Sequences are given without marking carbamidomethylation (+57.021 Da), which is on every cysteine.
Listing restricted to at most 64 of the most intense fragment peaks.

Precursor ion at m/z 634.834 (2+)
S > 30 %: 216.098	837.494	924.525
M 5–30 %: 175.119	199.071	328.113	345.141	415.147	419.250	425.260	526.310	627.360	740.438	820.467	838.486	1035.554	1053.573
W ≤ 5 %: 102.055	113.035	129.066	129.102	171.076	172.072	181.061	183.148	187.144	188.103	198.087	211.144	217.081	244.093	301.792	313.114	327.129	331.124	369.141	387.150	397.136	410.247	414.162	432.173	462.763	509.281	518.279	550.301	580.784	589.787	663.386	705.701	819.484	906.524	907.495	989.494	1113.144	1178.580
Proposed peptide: TNESPLTTHLR
How sure: very strong, 99%
Modified residues: none | Bond coverage: 8 of 10 | From protein: Uncharacterized protein (SMACR_07505, A0A8S8ZHL2) | Position in protein: 55-65 | Neutral mass: 1267.653 Da
Annotation:
102.055,immonium E
175.119,y1
183.148,int PL-CO
188.103,a2
198.087,b2-H2O
199.071,b2-NH3
211.144,int PL
216.098,b2
217.081,int ES
244.093,int NE
313.114,int NES-H2O
327.129,b3-H2O
328.113,b3-NH3
331.124,int NES
345.141,b3
410.247,y7-H2O++
414.162,b4-H2O
415.147,b4-NH3
419.250,y7++
425.260,y3
432.173,b4
462.763,y8++
509.281,y4-NH3
518.279,y9-H2O++
526.310,y4
550.301,int PLTTH
627.360,y5
663.386,int PLTTHL
740.438,y6
819.484,y7-H2O
820.467,y7-NH3
837.494,y7
906.524,y8-H2O
907.495,y8-NH3
924.525,y8
1035.554,y9-H2O
1053.573,y9

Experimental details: Source species: Sordaria macrospora. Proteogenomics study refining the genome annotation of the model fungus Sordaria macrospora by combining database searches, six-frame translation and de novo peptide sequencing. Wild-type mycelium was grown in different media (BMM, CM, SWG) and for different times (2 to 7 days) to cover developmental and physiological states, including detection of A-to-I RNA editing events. Recorded for this sample: strain: R19027 (wild type); genotype: wild type; genome: PRJNA391581; material: mycelium; time: 7 days; medium: BMM liquid medium; method: trypsin digestion, pH 8. Digestion of the proteins employed trypsin.